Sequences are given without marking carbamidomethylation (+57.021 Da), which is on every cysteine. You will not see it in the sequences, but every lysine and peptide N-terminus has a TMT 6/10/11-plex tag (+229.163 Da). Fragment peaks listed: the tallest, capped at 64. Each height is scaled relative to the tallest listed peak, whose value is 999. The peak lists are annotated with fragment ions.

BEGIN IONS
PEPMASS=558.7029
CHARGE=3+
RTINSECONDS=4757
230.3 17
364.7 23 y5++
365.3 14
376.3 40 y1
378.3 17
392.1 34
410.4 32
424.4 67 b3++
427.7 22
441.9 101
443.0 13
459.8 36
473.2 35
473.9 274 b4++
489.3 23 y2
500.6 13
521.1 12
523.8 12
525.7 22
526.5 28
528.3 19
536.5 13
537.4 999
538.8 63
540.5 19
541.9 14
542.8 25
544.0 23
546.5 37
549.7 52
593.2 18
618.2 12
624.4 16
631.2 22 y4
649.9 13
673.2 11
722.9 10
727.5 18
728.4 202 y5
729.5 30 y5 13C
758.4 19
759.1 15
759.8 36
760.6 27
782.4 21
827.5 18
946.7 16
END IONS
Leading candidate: KM(ox)IVPAALK
Conf.: 0.98
Modified residues: oxidation on M2
Formula: C69[13C]12H143N14[15N]3O17S
Calculated mass: 1673.0882 Da
Precursor neutral mass: 1673.087 Da
Residues the ladder does not order: K1-I3

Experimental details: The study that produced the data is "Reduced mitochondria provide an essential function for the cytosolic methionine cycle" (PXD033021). Sample species: Paratrimastix pyriformis. Experimental condition: material: cells; tmt channels: differential centrifugation subcellular fractions (LOPIT). The peptides result from digestion with trypsin. Instrument: Orbitrap Fusion, CID. Fragment tolerance: 0.5 m/z.